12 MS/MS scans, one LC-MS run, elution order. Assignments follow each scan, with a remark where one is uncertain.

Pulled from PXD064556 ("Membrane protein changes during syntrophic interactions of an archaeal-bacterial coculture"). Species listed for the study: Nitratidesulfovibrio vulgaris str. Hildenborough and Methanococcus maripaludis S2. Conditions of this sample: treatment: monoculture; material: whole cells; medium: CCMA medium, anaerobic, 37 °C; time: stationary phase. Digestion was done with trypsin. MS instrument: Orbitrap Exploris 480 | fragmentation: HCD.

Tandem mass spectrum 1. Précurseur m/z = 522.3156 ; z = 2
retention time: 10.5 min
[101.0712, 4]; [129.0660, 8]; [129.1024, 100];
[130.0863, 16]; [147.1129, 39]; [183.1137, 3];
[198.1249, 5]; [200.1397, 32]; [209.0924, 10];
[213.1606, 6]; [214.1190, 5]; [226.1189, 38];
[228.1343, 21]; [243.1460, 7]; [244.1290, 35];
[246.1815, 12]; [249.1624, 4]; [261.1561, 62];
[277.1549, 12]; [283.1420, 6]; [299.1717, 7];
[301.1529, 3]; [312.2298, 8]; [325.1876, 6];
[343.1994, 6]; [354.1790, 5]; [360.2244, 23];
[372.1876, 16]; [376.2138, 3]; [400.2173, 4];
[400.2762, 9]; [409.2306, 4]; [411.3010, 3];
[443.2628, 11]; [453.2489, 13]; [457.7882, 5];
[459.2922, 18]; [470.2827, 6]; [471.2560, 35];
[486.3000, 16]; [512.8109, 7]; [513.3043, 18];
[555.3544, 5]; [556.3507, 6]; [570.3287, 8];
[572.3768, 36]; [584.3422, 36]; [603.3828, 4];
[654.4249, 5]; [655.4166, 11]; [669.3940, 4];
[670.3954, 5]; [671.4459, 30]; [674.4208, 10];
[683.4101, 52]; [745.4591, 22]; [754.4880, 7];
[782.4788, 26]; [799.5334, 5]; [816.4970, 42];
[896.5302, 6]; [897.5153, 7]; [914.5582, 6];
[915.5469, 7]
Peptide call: AGDKVLVVNK with an M+1 precursor
Confidence in the match: 90%
Matched peaks:
m/z 147.1129: y1 +K
m/z 261.1561: y2 +N
m/z 360.2244: y3 +V
m/z 459.2922: y4 +V
m/z 572.3768: y5 +L
m/z 671.4459: y6 +V
m/z 799.5334: y7 +K
m/z 400.2762: y7^2+
m/z 457.7882: y8^2+ +D
m/z 486.3000: y9^2+ +G
m/z 129.0660: b2 +AG
m/z 372.1876: b4 +DK
m/z 471.2560: b5 +V
m/z 584.3422: b6 +L
m/z 683.4101: b7 +V
m/z 782.4788: b8 +V
m/z 129.1024: y1-18
m/z 130.0863: y1-17
m/z 243.1460: y2-18
m/z 244.1290: y2-17
m/z 343.1994: y3-17
m/z 555.3544: y5-17
m/z 654.4249: y6-17
m/z 354.1790: b4-18
m/z 453.2489: b5-18
m/z 101.0712: a2
m/z 443.2628: a5
m/z 655.4166: a7
m/z 754.4880: a8
m/z 512.8109: p-18^2+
m/z 513.3043: p-17^2+
m/z 213.1606: int(VL)
m/z 214.1190: int(VN)
m/z 301.1529: int(GDK)
m/z 312.2298: int(VLV)
m/z 400.2173: int(GDKV)

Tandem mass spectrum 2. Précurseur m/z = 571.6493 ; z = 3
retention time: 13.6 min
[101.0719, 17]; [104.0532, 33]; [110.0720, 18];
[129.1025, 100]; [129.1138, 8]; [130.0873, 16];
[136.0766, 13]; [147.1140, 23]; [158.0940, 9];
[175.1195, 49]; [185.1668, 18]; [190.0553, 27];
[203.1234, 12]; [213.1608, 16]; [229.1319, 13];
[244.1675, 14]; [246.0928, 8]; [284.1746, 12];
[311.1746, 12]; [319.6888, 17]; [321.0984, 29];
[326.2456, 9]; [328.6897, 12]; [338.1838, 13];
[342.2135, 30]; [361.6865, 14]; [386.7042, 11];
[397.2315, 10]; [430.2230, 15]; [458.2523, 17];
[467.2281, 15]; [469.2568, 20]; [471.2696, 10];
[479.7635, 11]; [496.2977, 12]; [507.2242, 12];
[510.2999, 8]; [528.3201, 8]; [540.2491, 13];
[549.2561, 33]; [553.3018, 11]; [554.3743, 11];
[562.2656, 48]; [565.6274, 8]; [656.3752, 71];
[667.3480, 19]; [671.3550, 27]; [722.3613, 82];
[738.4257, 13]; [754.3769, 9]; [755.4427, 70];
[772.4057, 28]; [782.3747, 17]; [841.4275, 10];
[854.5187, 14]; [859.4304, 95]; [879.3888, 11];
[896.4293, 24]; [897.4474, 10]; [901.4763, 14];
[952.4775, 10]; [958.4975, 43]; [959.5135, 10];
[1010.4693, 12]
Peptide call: KNIATQVVSTTTGQHK
Confidence in the match: 99%
Matched peaks:
m/z 147.1140: y1 +K
m/z 284.1746: y2 +H
m/z 469.2568: y4 +GQ
m/z 671.3550: y6 +TT
m/z 772.4057: y7 +T
m/z 386.7042: y7^2+
m/z 859.4304: y8 +S
m/z 430.2230: y8^2+
m/z 958.4975: y9 +V
m/z 479.7635: y9^2+
m/z 528.3201: b5
m/z 656.3752: b6 +Q
m/z 328.6897: b6^2+
m/z 755.4427: b7 +V
m/z 854.5187: b8 +V
m/z 471.2696: b9^2+ +S
m/z 129.1025: y1-18
m/z 130.0873: y1-17
m/z 754.3769: y7-18
m/z 841.4275: y8-18
m/z 510.2999: b5-18
m/z 319.6888: b6-18^2+
m/z 738.4257: b7-17
m/z 101.0719: imm Q
m/z 110.0720: imm H

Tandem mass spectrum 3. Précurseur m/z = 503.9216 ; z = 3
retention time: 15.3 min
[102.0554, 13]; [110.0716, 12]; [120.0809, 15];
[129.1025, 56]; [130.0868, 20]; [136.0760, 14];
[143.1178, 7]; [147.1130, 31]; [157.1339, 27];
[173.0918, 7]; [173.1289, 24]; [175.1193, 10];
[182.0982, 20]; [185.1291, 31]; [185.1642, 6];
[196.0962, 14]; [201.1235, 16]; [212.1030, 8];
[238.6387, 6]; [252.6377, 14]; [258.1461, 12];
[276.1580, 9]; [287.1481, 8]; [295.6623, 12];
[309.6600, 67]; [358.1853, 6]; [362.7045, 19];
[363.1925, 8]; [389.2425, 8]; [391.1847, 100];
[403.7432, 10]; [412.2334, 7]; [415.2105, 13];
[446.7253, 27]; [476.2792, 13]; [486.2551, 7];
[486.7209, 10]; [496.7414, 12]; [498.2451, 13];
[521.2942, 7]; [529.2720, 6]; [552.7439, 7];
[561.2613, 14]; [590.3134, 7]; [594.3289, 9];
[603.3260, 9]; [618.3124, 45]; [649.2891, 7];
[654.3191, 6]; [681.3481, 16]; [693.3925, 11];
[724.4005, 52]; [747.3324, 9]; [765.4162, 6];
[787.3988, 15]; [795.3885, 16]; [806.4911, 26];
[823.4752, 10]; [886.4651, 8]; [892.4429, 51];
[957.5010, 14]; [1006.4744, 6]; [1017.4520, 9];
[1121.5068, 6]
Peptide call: RN(-nh3)HLNPNYELEK
Confidence in the match: 70%
Close rivals: something unlisted (prob. 30%)
Matched peaks:
m/z 147.1130: y1 +K
m/z 276.1580: y2 +E
m/z 389.2425: y3 +L
m/z 681.3481: y5 +YE
m/z 795.3885: y6 +N
m/z 892.4429: y7 +P
m/z 446.7253: y7^2+
m/z 391.1847: b3 +RN(-nh3)H
m/z 196.0962: b3^2+
m/z 252.6377: b4^2+ +L
m/z 618.3124: b5 +N
m/z 309.6600: b5^2+
m/z 358.1853: b6^2+ +P
m/z 415.2105: b7^2+ +N
m/z 496.7414: b8^2+ +Y
m/z 1121.5068: b9 +E
m/z 561.2613: b9^2+
m/z 129.1025: y1-18
m/z 130.0868: y1-17
m/z 258.1461: y2-18
m/z 486.2551: b4-18
m/z 552.7439: b9-17^2+
m/z 363.1925: a3
m/z 590.3134: a5
m/z 498.2451: p-17^3+
m/z 212.1030: int(NP)
m/z 102.0554: imm E
m/z 110.0716: imm H
m/z 136.0760: imm Y

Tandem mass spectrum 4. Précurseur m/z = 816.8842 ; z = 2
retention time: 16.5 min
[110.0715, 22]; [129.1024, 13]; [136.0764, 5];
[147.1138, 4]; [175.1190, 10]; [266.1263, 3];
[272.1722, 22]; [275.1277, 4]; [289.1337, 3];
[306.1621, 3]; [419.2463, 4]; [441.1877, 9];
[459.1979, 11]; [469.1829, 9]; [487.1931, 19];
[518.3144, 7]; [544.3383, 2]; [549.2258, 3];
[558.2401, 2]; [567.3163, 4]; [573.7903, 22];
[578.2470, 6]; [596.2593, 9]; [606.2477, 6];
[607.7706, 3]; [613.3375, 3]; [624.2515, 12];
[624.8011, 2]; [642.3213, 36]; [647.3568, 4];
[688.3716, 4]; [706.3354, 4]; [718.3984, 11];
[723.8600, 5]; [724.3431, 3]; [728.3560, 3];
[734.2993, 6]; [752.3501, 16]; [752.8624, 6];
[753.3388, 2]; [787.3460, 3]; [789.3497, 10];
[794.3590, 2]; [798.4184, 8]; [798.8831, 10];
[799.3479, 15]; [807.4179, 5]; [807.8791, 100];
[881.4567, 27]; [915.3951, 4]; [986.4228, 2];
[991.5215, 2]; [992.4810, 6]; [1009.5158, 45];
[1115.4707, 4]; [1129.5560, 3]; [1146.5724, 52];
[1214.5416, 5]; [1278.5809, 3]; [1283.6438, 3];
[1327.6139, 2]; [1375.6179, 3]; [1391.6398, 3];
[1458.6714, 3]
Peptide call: EGYHHQYAEVIMR
Confidence in the match: 99%
Matched peaks:
m/z 175.1190: y1 +R
m/z 306.1621: y2 +M
m/z 419.2463: y3 +I
m/z 518.3144: y4 +V
m/z 647.3568: y5 +E
m/z 718.3984: y6 +A
m/z 881.4567: y7 +Y
m/z 1009.5158: y8 +Q
m/z 1146.5724: y9 +H
m/z 573.7903: y9^2+
m/z 1283.6438: y10 +H
m/z 642.3213: y10^2+
m/z 723.8600: y11^2+ +Y
m/z 752.3501: y12^2+ +G
m/z 487.1931: b4
m/z 624.2515: b5 +H
m/z 915.3951: b7 +QY
m/z 986.4228: b8 +A
m/z 1115.4707: b9 +E
m/z 558.2401: b9^2+
m/z 1214.5416: b10 +V
m/z 607.7706: b10^2+
m/z 1327.6139: b11 +I
m/z 1458.6714: b12 +M
m/z 289.1337: y2-17
m/z 991.5215: y8-18
m/z 992.4810: y8-17
m/z 1129.5560: y9-17
m/z 469.1829: b4-18
m/z 606.2477: b5-18
m/z 734.2993: b6-18
m/z 549.2258: b9-18^2+
m/z 459.1979: a4
m/z 596.2593: a5
m/z 807.8791: p-18^2+
m/z 266.1263: int(HQ)
m/z 275.1277: int(HH)
m/z 110.0715: imm H
m/z 136.0764: imm Y

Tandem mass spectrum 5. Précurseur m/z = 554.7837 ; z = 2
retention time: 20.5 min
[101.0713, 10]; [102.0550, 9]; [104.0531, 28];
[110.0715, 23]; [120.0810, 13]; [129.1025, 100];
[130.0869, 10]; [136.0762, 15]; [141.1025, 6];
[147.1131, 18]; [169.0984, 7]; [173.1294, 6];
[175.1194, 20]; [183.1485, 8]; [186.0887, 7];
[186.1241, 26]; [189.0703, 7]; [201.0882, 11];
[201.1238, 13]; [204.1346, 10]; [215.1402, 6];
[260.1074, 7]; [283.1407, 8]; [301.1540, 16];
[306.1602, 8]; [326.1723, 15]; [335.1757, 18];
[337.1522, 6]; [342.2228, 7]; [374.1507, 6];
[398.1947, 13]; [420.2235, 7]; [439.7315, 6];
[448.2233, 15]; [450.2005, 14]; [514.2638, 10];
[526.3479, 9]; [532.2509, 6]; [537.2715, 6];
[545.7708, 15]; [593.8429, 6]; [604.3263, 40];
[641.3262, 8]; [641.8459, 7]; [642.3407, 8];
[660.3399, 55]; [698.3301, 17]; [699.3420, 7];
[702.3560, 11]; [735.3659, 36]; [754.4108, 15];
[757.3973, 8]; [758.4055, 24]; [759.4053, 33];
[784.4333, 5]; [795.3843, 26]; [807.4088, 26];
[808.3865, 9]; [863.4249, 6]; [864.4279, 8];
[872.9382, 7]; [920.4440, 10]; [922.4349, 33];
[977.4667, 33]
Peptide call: GKDFPIDMGK with an M+1 precursor
Confidence in the match: 99%
Matched peaks:
m/z 147.1131: y1 +K
m/z 204.1346: y2 +G
m/z 335.1757: y3 +M
m/z 450.2005: y4 +D
m/z 660.3399: y6 +PI
m/z 807.4088: y7 +F
m/z 922.4349: y8 +D
m/z 186.1241: b2 +GK
m/z 301.1540: b3 +D
m/z 448.2233: b4 +F
m/z 129.1025: y1-18
m/z 130.0869: y1-17
m/z 169.0984: b2-17
m/z 283.1407: b3-18
m/z 641.3262: b6-17
m/z 420.2235: a4
m/z 545.7708: p-17^2+
m/z 326.1723: int(PID)
m/z 104.0531: imm M
m/z 120.0810: imm F

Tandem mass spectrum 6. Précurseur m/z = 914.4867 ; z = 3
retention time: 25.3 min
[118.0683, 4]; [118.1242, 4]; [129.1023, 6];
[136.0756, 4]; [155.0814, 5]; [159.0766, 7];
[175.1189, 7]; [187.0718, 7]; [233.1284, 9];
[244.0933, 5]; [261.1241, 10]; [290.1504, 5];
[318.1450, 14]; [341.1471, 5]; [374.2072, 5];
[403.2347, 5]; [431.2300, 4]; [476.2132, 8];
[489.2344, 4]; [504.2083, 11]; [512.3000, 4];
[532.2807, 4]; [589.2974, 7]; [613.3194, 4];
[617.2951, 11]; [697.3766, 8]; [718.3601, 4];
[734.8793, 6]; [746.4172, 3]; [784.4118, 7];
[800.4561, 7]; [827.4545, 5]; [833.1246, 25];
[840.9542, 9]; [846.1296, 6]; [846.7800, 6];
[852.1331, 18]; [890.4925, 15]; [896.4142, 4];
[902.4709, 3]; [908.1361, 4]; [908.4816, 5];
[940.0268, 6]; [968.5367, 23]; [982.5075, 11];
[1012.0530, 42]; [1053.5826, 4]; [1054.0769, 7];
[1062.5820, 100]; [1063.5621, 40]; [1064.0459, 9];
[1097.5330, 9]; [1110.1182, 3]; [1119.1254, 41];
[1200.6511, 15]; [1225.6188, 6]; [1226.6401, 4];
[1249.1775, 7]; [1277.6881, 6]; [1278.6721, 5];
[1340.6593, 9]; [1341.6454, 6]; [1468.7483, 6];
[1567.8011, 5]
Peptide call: DAGPYLTSGVVIVKDKDEGVNASIHR with an M+1 precursor
Confidence in the match: 99%
Matched peaks:
m/z 175.1189: y1 +R
m/z 512.3000: y4 +SIH
m/z 697.3766: y6 +NA
m/z 982.5075: y9 +EGV
m/z 1097.5330: y10 +D
m/z 613.3194: y11^2+ +K
m/z 1340.6593: y12 +D
m/z 1468.7483: y13 +K
m/z 734.8793: y13^2+
m/z 784.4118: y14^2+ +V
m/z 840.9542: y15^2+ +I
m/z 890.4925: y16^2+ +V
m/z 940.0268: y17^2+ +V
m/z 968.5367: y18^2+ +G
m/z 1012.0530: y19^2+ +S
m/z 1062.5820: y20^2+ +T
m/z 1119.1254: y21^2+ +L
m/z 1200.6511: y22^2+ +Y
m/z 1249.1775: y23^2+ +P
m/z 833.1246: y23^3+
m/z 1277.6881: y24^2+ +G
m/z 852.1331: y24^3+
m/z 187.0718: b2 +DA
m/z 244.0933: b3 +G
m/z 341.1471: b4 +P
m/z 504.2083: b5 +Y
m/z 617.2951: b6 +L
m/z 1110.1182: y21-18^2+
m/z 159.0766: a2
m/z 476.2132: a5
m/z 589.2974: a6
m/z 908.1361: p-18^3+
m/z 908.4816: p-17^3+
m/z 155.0814: int(GP)
m/z 233.1284: int(PY-28)
m/z 261.1241: int(PY)
m/z 318.1450: int(GPY)
m/z 374.2072: int(PYL)
m/z 431.2300: int(GPYL)
m/z 136.0756: imm Y

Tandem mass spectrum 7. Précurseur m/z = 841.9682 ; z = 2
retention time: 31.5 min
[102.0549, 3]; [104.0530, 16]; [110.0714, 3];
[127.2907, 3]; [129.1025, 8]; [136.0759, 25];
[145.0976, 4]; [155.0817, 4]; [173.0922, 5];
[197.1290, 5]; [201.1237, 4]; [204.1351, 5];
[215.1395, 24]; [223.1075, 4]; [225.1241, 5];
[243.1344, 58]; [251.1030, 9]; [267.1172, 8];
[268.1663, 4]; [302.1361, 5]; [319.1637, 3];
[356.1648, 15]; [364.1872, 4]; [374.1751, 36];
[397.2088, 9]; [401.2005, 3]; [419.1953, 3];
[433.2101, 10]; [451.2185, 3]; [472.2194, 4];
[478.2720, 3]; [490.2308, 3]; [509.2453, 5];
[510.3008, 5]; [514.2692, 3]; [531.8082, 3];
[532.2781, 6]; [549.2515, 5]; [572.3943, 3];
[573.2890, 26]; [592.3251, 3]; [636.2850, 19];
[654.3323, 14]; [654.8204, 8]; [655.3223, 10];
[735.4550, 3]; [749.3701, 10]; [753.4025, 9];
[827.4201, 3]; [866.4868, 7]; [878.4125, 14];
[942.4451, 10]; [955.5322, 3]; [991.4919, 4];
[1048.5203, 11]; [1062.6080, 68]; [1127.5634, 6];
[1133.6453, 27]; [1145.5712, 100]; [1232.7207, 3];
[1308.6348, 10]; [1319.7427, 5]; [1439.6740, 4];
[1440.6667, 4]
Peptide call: SYISVAPVLVPH(ox)TAGR
Confidence in the match: 60%
Close rivals: SYISVAPVLVP(ox)HTAGR (prob. 10%); something unlisted (prob. 30%)
Same sequence; the site is what is uncertain.
Matched peaks for the first candidate:
m/z 654.3323: y6
m/z 753.4025: y7 +V
m/z 866.4868: y8 +L
m/z 1062.6080: y10 +PV
m/z 531.8082: y10^2+
m/z 1133.6453: y11 +A
m/z 1232.7207: y12 +V
m/z 1319.7427: y13 +S
m/z 251.1030: b2 +SY
m/z 364.1872: b3 +I
m/z 451.2185: b4 +S
m/z 433.2101: b4-18
m/z 532.2781: b5-18
m/z 223.1075: a2
m/z 268.1663: int(VAP)
m/z 110.0714: imm H
m/z 136.0759: imm Y

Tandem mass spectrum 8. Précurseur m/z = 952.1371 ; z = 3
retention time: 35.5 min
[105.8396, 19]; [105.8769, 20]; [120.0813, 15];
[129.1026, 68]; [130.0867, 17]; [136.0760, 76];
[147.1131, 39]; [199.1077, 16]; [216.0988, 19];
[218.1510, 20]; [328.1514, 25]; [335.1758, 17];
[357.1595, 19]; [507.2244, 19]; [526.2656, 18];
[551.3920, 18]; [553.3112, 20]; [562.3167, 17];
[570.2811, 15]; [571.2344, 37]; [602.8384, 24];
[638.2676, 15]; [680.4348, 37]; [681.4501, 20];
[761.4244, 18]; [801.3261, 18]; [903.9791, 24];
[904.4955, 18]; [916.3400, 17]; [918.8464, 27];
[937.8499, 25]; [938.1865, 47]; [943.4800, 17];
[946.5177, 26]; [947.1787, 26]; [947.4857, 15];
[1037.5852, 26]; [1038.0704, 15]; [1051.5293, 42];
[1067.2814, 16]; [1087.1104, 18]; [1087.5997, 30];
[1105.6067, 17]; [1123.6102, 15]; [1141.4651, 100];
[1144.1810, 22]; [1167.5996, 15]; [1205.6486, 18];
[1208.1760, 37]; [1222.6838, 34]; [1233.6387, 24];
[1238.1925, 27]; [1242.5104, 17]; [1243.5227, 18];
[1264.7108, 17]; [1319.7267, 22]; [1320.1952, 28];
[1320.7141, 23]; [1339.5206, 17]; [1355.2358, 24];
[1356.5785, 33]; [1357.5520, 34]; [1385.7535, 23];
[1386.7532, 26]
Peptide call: KPVLLEPMQSVYINTPQDYMGDGMK
Confidence in the match: 99%
Matched peaks:
m/z 147.1131: y1 +K
m/z 335.1758: y3 +GM
m/z 507.2244: y5 +GD
m/z 638.2676: y6 +M
m/z 801.3261: y7 +Y
m/z 916.3400: y8 +D
m/z 1141.4651: y10 +PQ
m/z 571.2344: y10^2+
m/z 1242.5104: y11 +T
m/z 1356.5785: y12 +N
m/z 551.3920: b5
m/z 680.4348: b6 +E
m/z 1123.6102: b10
m/z 562.3167: b10^2+
m/z 1222.6838: b11 +V
m/z 1385.7535: b12 +Y
m/z 129.1026: y1-18
m/z 130.0867: y1-17
m/z 1339.5206: y12-17
m/z 1105.6067: b10-18
m/z 553.3112: b10-18^2+
m/z 1205.6486: b11-17
m/z 602.8384: b11-18^2+
m/z 357.1595: int(PMQ)
m/z 136.0760: imm Y
m/z 1243.5227: y11 isotope
m/z 1386.7532: b12 isotope

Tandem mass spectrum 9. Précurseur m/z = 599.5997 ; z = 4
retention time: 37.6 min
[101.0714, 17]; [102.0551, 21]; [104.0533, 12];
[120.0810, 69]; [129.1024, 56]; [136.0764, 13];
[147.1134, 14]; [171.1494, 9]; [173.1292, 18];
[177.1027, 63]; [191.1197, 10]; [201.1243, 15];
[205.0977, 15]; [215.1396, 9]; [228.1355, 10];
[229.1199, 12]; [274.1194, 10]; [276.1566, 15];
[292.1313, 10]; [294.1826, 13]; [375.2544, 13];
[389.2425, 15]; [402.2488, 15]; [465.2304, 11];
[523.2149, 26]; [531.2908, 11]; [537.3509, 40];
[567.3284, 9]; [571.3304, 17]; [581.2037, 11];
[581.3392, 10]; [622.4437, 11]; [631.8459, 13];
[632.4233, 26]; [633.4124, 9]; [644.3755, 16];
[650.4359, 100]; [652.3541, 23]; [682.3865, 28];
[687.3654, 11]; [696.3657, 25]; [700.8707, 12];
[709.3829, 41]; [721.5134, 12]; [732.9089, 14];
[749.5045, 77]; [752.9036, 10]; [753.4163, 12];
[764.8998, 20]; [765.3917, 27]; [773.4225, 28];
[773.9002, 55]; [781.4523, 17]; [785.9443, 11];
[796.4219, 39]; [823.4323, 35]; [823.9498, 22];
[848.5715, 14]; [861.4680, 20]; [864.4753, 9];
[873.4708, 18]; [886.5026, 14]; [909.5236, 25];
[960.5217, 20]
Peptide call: AVRPLIVVENGASKVTEEILEK with an M+1 precursor
Confidence in the match: 99%
Matched peaks:
m/z 147.1134: y1 +K
m/z 276.1566: y2 +E
m/z 389.2425: y3 +L
m/z 861.4680: y7
m/z 960.5217: y8 +V
m/z 652.3541: y12^2+
m/z 709.3829: y13^2+ +N
m/z 773.9002: y14^2+ +E
m/z 823.4323: y15^2+ +V
m/z 537.3509: b5
m/z 650.4359: b6 +I
m/z 749.5045: b7 +V
m/z 375.2544: b7^2+
m/z 848.5715: b8 +V
m/z 129.1024: y1-18
m/z 700.8707: y13-17^2+
m/z 764.8998: y14-18^2+
m/z 765.3917: y14-17^2+
m/z 632.4233: b6-18
m/z 633.4124: b6-17
m/z 622.4437: a6
m/z 721.5134: a7
m/z 173.1292: int(VT-28)
m/z 201.1243: int(VT)
m/z 229.1199: int(VE)
m/z 102.0551: imm E

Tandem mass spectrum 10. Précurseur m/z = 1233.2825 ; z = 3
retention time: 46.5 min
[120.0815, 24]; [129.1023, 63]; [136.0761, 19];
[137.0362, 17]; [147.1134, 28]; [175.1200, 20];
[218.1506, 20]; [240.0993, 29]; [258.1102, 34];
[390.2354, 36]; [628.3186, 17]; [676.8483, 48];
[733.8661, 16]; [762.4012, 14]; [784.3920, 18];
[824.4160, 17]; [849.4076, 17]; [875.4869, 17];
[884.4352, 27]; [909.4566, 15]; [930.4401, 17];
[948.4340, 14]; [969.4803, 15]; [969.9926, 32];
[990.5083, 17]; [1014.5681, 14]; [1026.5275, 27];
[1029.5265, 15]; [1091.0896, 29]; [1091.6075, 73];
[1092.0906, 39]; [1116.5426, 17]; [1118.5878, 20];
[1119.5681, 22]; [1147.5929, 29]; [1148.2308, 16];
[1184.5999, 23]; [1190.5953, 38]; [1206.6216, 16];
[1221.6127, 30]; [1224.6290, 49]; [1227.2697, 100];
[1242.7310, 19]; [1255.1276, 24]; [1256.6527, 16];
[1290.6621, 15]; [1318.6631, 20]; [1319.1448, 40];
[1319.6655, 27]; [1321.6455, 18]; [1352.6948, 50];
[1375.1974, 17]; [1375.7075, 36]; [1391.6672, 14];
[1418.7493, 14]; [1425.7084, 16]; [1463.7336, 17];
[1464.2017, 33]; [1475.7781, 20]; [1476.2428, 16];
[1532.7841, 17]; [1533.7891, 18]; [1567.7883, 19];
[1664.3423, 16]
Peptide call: EQLDFDTVLKEAQ(deam)ELGIAETNPHQDISGLDTAAK
Confidence in the match: 80%
Close rivals: something unlisted (prob. 20%)
Matched peaks:
m/z 147.1134: y1 +K
m/z 218.1506: y2 +A
m/z 390.2354: y4 +TA
m/z 762.4012: y8
m/z 875.4869: y9 +I
m/z 990.5083: y10 +D
m/z 1118.5878: y11 +Q
m/z 628.3186: y12^2+ +H
m/z 1352.6948: y13 +P
m/z 676.8483: y13^2+
m/z 733.8661: y14^2+ +N
m/z 1567.7883: y15 +T
m/z 784.3920: y15^2+
m/z 884.4352: y17^2+ +AE
m/z 969.4803: y19^2+ +GI
m/z 1190.5953: y23^2+
m/z 1255.1276: y24^2+ +E
m/z 1319.1448: y25^2+ +K
m/z 1375.7075: y26^2+ +L
m/z 1475.7781: y28^2+ +TV
m/z 1664.3423: y31^2+ +DFD
m/z 258.1102: b2 +EQ
m/z 948.4340: b8
m/z 1318.6631: b11 +LKE
m/z 909.4566: b16^2+
m/z 1116.5426: b20^2+
m/z 129.1023: y1-18
m/z 240.0993: b2-18
m/z 930.4401: b8-18
m/z 1290.6621: a11
m/z 1227.2697: p-18^3+
m/z 120.0815: imm F
m/z 1319.6655: b11 isotope

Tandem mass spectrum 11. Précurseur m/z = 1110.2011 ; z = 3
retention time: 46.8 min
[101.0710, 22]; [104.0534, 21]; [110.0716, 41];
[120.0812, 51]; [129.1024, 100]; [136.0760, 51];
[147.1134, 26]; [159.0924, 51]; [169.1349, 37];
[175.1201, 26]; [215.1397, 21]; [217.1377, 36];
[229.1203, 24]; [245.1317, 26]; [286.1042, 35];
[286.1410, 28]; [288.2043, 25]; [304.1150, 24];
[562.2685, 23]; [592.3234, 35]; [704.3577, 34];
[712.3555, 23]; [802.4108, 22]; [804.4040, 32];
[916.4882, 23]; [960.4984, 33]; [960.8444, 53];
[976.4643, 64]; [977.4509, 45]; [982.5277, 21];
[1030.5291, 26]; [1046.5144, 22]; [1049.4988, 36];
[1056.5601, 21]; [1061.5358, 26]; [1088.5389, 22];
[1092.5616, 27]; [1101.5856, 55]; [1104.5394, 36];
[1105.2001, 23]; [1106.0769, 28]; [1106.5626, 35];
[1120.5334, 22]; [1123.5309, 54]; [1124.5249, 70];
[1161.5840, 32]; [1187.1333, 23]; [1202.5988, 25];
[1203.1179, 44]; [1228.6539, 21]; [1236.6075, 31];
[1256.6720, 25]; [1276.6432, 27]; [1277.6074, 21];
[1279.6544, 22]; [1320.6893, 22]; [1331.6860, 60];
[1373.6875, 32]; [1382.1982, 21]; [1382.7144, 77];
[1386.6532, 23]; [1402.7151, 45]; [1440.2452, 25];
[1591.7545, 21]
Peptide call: SSEFNPDFPKQIIESGEWIFGDHASSFQK with an M+1 precursor
Confidence in the match: 90%
Matched peaks:
m/z 147.1134: y1 +K
m/z 804.4040: y7
m/z 976.4643: y9 +GD
m/z 1123.5309: y10 +F
m/z 562.2685: y10^2+
m/z 1236.6075: y11 +I
m/z 1202.5988: y21^2+
m/z 1382.1982: y24^2+ +PDF
m/z 304.1150: b3 +SSE
m/z 1277.6074: b11
m/z 129.1024: y1-18
m/z 1591.7545: y14-17
m/z 1373.6875: y24-17^2+
m/z 286.1042: b3-18
m/z 101.0710: imm Q
m/z 110.0716: imm H
m/z 120.0812: imm F
m/z 159.0924: imm W
m/z 1124.5249: y10 isotope

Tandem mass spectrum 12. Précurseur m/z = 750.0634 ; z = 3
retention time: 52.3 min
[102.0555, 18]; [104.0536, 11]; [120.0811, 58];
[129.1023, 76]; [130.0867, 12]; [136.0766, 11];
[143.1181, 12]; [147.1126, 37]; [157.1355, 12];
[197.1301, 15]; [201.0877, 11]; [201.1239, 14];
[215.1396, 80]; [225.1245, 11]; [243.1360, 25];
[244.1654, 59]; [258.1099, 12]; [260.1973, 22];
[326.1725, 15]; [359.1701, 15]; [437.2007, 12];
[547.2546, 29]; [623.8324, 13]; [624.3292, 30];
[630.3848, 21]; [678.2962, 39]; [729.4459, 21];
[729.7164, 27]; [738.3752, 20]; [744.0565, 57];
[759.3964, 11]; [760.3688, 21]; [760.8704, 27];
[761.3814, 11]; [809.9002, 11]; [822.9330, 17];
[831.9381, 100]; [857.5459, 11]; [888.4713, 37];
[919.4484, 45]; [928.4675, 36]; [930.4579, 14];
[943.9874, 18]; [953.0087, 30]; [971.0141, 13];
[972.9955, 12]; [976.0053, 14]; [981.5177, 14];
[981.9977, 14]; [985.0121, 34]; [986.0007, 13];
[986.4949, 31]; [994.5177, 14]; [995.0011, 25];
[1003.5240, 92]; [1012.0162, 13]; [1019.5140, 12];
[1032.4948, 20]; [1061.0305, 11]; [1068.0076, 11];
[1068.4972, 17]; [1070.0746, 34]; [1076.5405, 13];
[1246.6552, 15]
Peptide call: ELTELPVEELAEKVIAGEIK plus a calcium ion in place of two protons (+37.947 Da), site not determined
Confidence in the match: 90%
Matched peaks:
m/z 147.1126: y1 +K
m/z 260.1973: y2 +I
m/z 630.3848: y6
m/z 729.4459: y7 +V
m/z 857.5459: y8 +K
m/z 831.9381: y15^2+
m/z 888.4713: y16^2+ +L
m/z 953.0087: y17^2+ +E
m/z 1003.5240: y18^2+ +T
m/z 243.1360: b2 +EL
m/z 760.3688: b13^2+
m/z 809.9002: b14^2+ +V
m/z 930.4579: b17^2+ +IAG
m/z 995.0011: b18^2+ +E
m/z 129.1023: y1-18
m/z 130.0867: y1-17
m/z 822.9330: y15-18^2+
m/z 943.9874: y17-18^2+
m/z 994.5177: y18-18^2+
m/z 225.1245: b2-18
m/z 326.1725: b3-18
m/z 986.0007: b18-18^2+
m/z 986.4949: b18-17^2+
m/z 102.0555: a1
m/z 215.1396: a2
m/z 744.0565: p-18^3+
m/z 197.1301: int(PV)
m/z 201.0877: int(AE)
m/z 258.1099: int(AGE)
m/z 760.8704: b13^2+ isotope